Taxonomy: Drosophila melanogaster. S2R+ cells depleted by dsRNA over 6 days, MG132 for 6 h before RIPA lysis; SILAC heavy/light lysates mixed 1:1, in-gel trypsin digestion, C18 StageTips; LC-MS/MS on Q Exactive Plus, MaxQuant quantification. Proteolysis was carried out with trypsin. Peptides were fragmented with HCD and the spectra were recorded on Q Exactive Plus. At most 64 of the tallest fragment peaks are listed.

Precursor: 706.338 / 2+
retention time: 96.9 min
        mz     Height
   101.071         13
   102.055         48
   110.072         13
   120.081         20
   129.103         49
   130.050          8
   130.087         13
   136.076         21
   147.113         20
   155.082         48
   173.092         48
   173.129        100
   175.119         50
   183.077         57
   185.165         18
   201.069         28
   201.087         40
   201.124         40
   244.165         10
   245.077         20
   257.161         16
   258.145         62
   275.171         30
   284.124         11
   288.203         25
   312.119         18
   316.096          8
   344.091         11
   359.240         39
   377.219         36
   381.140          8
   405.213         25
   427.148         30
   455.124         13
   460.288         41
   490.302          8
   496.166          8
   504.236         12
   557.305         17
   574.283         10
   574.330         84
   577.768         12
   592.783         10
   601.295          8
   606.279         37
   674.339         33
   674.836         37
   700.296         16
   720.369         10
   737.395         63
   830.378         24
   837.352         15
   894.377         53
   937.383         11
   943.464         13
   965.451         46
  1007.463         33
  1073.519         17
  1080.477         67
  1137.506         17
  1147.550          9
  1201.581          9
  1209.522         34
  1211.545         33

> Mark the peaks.
147.113 y1, 275.171 y2, 700.296 y5, 837.352 y6, 894.377 y7, 1007.463 y8, 504.236 y8 2+, 577.768 y9 2+, 1211.545 y10, 606.279 y10 2+, 201.124 b2, 258.145 b3, 405.213 b4, 1137.506 b10, 129.103 y1-H2O, 130.087 y1-NH3, 257.161 y2-H2O, 830.378 y7-CH4SO, 943.464 y8-CH4SO, 1147.550 y10-CH4SO, 574.283 y10-CH4SO 2+, 557.305 b6-H2O, 173.129 a2, 377.219 a4, 674.339 prec-CH4SO 2+, 101.071 Q immonium, 110.072 H immonium, 120.081 F immonium, 136.076 Y immonium, 674.836 prec-CH4SO 2+ isotope

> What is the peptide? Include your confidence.
SIGFIGHYM[Oxidation]DQK
Chance of being right: 99%
Runners-up: n/a

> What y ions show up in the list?
y1, y2, y5, y6, y7, y8, y9 and y10.

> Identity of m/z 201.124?
m/z 201.124 is labelled b2, which refers to the first 2 residues (SI), charge 1+.

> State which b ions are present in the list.
b2, b3, b4 and b10.

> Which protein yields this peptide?
ATP-citrate synthase (Q6AWP8), residues 1078 to 1089; number of other genes with the same peptide: 1.